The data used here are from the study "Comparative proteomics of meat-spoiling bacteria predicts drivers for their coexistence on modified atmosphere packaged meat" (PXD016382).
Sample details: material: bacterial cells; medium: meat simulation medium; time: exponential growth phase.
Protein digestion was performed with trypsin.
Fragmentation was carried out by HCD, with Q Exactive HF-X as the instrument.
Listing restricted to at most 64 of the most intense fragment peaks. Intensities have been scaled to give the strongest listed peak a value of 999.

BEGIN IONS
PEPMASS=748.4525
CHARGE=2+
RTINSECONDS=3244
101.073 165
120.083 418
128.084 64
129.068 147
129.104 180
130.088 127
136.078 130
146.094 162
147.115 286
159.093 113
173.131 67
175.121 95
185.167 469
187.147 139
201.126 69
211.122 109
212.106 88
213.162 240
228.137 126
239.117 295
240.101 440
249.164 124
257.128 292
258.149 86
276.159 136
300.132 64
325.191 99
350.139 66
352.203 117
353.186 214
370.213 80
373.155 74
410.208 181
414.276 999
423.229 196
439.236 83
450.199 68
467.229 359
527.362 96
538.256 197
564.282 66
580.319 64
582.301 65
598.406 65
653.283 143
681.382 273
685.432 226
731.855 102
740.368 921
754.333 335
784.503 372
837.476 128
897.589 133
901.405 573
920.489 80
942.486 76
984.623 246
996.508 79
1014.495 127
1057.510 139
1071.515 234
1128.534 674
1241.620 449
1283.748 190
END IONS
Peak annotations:
147.115,y1
414.276,y4
527.362,y5
598.406,y6
685.432,y7
784.503,y8
897.589,y9
984.623,y10
1283.748,y13
213.162,b2
129.104,y1-H2O
130.088,y1-NH3
582.301,b6-NH3
185.167,a2
258.149,VSA internal
300.132,GNQ internal
101.073,imm Q
Sequence: IVGNQSIVSAIPGLK
Assignment confidence: firm
Next best: none
Mods: none
Molecular formula: C67H118N18O20
Precursor error: +9.0 ppm
Explained intensity: 30%
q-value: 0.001
Protein: PTS system, sucrose-specific IIB component / PTS system, sucrose-specific IIC component (C122C_1137, A0A9Q3SXA2)
Protein's organism: Leuconostoc gasicomitatum